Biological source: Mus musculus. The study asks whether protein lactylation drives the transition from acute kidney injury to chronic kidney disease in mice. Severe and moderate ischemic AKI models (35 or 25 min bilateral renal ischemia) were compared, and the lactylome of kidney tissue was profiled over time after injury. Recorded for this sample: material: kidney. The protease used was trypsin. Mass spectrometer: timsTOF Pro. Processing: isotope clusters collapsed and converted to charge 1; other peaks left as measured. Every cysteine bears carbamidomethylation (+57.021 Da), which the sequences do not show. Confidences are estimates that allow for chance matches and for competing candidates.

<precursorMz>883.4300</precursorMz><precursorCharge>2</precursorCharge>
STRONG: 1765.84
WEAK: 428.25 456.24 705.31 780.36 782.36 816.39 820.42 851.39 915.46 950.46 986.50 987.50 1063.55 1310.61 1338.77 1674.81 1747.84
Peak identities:
ion	m/z
a5	428.25
b5	456.24
y6	780.36
b8	816.39
y7	851.39
b9	915.46
y8	950.46
b10	986.50
y9	1063.55
y11	1310.61
parent	1765.84
ID: LGGEVSCLVAGTK[+72.0211]CDK, probability 0.40
Precursor neutral mass: 1764.845 Da